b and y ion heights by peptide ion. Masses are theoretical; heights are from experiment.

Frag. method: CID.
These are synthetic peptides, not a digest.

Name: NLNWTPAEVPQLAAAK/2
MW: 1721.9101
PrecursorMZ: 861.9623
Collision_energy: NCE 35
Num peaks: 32
289.187 1 y3
342.177 3 b3
360.224 1 y4
399.248 1 y8^2
473.308 1 y5
499.287 1 y10^2
528.257 11 b4
547.814 1 y11^2
598.338 1 y12^2
601.367 2 y6
629.304 28 b5
691.377 1 y13^2
698.420 19 y7
726.357 1 b6
748.399 8 y14^2
797.394 9 b7
797.488 9 y8
804.941 2 y15^2
926.437 5 b8
926.531 5 y9
997.568 2 y10
1025.505 7 b9
1094.620 100 y11
1195.668 30 y12
1250.616 1 b11
1363.700 1 b12
1381.747 6 y13
1434.738 2 b13
1495.790 1 y14
1505.775 2 b14
1576.812 2 b15
1608.874 1 y15

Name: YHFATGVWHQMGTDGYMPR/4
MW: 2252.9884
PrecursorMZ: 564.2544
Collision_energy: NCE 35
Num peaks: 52
175.119 3 y1
202.110 5 y3^2
260.121 1 b4^2
272.172 37 y2
283.641 7 y4^2
301.130 5 b2
312.152 5 y5^2
339.156 1 b6^2
367.175 1 b9^3
369.666 7 y6^2
388.690 5 b7^2
403.212 98 y3
409.861 1 b10^3
420.189 2 y7^2
431.522 1 y11^3
448.700 6 y8^2
453.541 1 b11^3
472.549 4 b12^3
481.730 2 b8^2
514.220 3 y9^2
519.235 5 b4
526.571 2 y13^3
544.573 23 b14^3
566.276 1 y4
578.250 1 y10^2
579.261 2 y15^3
602.940 100 y16^3
614.288 3 b10^2
620.283 2 b5
623.297 19 y5
646.779 6 y11^2
651.963 3 y17^3
661.615 7 b17^3
677.304 3 b6
693.966 1 b18^3
697.649 1 y18^3
738.324 6 y6
739.819 5 y12^2
758.843 20 b13^2
776.373 5 b7
789.353 1 y13^2
816.357 16 b14^2
817.864 3 y14^2
839.372 1 y7
844.867 42 b15^2
868.388 1 y15^2
896.393 2 y8
903.906 1 y16^2
926.399 15 b16^2
962.452 1 b8
991.919 1 b17^2
1027.434 1 y9

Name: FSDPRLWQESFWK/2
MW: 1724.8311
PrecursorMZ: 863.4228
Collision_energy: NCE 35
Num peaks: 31
333.192 2 y2
350.135 1 b3
447.187 1 b4
451.730 1 b7^2
480.261 1 y3
562.282 1 y8^2
567.293 3 y4
580.280 1 b9^2
603.289 1 b5
623.796 1 b10^2
640.333 1 y9^2
688.859 100 y10^2
696.335 1 y5
697.330 1 b11^2
716.373 1 b6
746.373 1 y11^2
789.889 1 y12^2
790.370 1 b12^2
824.394 1 y6
902.452 1 b7
1010.473 1 y7
1030.510 1 b8
1123.557 1 y8
1159.553 2 b9
1246.585 1 b10
1279.658 1 y9
1376.711 1 y10
1393.654 2 b11
1491.738 1 y11
1578.770 1 y12
1579.733 1 b12